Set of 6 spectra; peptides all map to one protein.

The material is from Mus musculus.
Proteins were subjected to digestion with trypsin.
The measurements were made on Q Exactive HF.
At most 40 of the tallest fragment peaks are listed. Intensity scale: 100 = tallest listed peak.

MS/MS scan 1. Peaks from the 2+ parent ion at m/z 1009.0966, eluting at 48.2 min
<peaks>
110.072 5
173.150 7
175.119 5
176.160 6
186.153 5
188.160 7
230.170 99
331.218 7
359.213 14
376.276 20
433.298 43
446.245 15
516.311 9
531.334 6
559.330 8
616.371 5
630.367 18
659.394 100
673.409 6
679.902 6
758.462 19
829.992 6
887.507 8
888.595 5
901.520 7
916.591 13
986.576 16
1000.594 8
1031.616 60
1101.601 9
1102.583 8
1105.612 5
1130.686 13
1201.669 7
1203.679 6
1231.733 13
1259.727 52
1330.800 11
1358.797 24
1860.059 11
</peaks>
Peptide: (tmt)-ESLK(tmt)DVEVPEGK(tmt) [firm, 99%]
Peak identities: 659.394 = y4, 230.170 = whole tag, 1031.616 = b5, 1259.727 = b7, 433.298 = y2, 1358.797 = b8, 376.276 = y1, 758.462 = y5, 630.367 = b7++, 986.576 = y7, 446.245 = b2, 359.213 = b1, 1231.733 = a7, 1130.686 = b6, 916.591 = b4, 1330.800 = a8, 1101.601 = y8, 887.507 = y6, 559.330 = b3, 331.218 = a1, 829.992 = y11++, 531.334 = a3, 673.409 = internal SLK(tmt)D, 679.902 = b8++, 888.595 = a4

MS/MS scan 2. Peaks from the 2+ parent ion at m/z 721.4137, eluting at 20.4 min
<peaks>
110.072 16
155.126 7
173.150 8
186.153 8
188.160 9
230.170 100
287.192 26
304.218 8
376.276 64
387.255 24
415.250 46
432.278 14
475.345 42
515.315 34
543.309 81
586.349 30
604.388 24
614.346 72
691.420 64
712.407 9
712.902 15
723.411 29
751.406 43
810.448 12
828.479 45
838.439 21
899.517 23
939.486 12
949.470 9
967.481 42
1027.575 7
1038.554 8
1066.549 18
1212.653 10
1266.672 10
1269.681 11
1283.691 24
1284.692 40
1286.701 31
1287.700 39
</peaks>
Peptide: (tmt)-GQQAHSEVK(tmt) [firm, 99%]
Peak identities: 230.170 = whole tag, 543.309 = b3, 614.346 = b4, 376.276 = y1, 691.420 = y4, 415.250 = b2, 828.479 = y5, 751.406 = b5, 475.345 = y2, 967.481 = b7, 515.315 = a3, 586.349 = a4, 723.411 = a5, 287.192 = b1, 387.255 = a2, 604.388 = y3, 899.517 = y6, 838.439 = b6, 1066.549 = b8, 110.072 = immonium H, 712.902 = precursor-NH3++, 939.486 = a7, 810.448 = a6, 949.470 = b7-H2O, 712.407 = precursor-H2O++, 1038.554 = a8, 1027.575 = y7

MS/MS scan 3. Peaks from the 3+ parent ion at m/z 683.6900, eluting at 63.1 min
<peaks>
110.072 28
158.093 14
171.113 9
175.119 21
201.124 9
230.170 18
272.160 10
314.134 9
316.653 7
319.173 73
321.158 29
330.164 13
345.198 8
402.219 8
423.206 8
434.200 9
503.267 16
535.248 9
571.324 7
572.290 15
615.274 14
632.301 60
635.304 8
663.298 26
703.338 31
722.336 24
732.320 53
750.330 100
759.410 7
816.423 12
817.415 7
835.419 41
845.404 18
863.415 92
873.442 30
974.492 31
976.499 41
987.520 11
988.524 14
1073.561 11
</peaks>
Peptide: (tmt)-DGTC(cam)SLLVTGLAPTDSGR [firm, 99%]
Peak identities: 750.330 = b5, 863.415 = b6, 319.173 = y3, 632.301 = y6, 732.320 = b5-H2O, 976.499 = b7, 835.419 = a6, 974.492 = y10, 703.338 = y7, 873.442 = y9, 663.298 = b4, 722.336 = a5, 175.119 = y1, 230.170 = whole tag, 845.404 = b6-H2O, 503.267 = b3, 615.274 = y6-NH3, 158.093 = y1-NH3, 816.423 = y8, 1073.561 = y11, 272.160 = internal TGL, 314.134 = internal PTD, 171.113 = internal GL, 201.124 = internal SL, 434.200 = y4, 535.248 = y5, 402.219 = b2, 635.304 = a4, 345.198 = b1, 316.653 = y6++

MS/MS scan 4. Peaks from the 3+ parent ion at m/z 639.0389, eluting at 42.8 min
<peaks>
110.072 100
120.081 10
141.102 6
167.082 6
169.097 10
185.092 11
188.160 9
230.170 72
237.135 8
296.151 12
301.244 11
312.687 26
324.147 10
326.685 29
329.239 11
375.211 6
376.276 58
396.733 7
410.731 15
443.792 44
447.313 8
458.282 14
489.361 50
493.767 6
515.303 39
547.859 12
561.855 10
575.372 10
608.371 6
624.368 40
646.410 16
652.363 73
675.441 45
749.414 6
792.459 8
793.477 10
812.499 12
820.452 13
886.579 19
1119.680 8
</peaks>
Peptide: (tmt)-VEGHPAPSVHWLK(tmt) [firm, 99%]
Peak identities: 110.072 = immonium H, 652.363 = b4, 230.170 = whole tag, 376.276 = y1, 489.361 = y2, 675.441 = y3, 624.368 = a4, 515.303 = b3, 326.685 = b4++, 410.731 = b6++, 458.282 = b2, 820.452 = b6, 812.499 = y4, 296.151 = internal HW-CO, 329.239 = b1, 301.244 = a1, 185.092 = internal PS, 324.147 = internal HW, 169.097 = internal PA, 237.135 = internal VH, 792.459 = a6, 167.082 = internal PS-H2O, 141.102 = internal PA-CO, 493.767 = b8-H2O++, 749.414 = b5, 375.211 = b5++
Probable second peptide in the scan: (tmt)-AK(tmt)LDVHFAGAAK(tmt)/3 at m/z 639.06, with 447.313 = y2, 575.372 = y4, 646.410 = y5, 793.477 = y6, 886.579 = b4

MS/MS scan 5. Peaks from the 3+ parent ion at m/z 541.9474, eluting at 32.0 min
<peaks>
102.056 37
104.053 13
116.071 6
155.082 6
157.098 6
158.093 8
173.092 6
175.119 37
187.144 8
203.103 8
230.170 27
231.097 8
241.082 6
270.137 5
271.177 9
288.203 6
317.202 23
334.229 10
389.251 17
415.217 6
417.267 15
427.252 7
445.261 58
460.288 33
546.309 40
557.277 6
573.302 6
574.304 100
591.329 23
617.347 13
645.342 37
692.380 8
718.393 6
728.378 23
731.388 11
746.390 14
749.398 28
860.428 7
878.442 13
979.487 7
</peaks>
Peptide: (tmt)-SQEATEGTMATLR [firm, 99%]
Peak identities: 574.304 = b3, 445.261 = b2, 546.309 = a3, 175.119 = y1, 102.056 = immonium E, 645.342 = b4, 460.288 = y4, 749.398 = y7, 230.170 = whole tag, 591.329 = y5, 317.202 = b1, 728.378 = b5-H2O, 389.251 = y3, 417.267 = a2, 746.390 = b5, 617.347 = a4, 104.053 = immonium M, 878.442 = y8, 731.388 = y7-H2O, 271.177 = y2-NH3, 158.093 = y1-NH3, 231.097 = internal TE, 692.380 = y6, 203.103 = internal TE-CO, 860.428 = y8-H2O, 427.252 = b2-H2O, 979.487 = y9, 288.203 = y2, 155.082 = internal AT-H2O, 173.092 = internal AT, 557.277 = b3-NH3, 718.393 = a5

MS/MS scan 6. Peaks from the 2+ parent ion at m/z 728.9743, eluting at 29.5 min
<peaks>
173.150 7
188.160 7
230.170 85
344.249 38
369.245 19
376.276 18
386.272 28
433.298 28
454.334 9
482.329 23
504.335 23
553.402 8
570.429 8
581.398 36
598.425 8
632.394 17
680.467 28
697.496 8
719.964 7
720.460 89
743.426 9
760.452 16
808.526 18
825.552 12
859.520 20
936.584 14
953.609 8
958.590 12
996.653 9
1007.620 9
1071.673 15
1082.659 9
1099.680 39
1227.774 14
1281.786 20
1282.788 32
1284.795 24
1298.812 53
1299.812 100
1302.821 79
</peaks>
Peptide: (tmt)-RLVVQQAGK(tmt) [firm, 99%]
Peak identities: 720.460 = precursor-NH3++, 230.170 = whole tag, 581.398 = b3-NH3, 386.272 = b1, 433.298 = y2, 680.467 = b4-NH3, 504.335 = y3, 482.329 = b2-NH3, 859.520 = y6, 376.276 = y1, 808.526 = b5-NH3, 632.394 = y4, 760.452 = y5, 1071.673 = y8, 936.584 = b6-NH3, 825.552 = b5, 958.590 = y7, 743.426 = y5-NH3, 1007.620 = b7-NH3, 697.496 = b4, 598.425 = b3, 953.609 = b6, 570.429 = a3, 719.964 = precursor-H2O++

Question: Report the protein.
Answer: Obscurin (Obscn, A2AAJ9).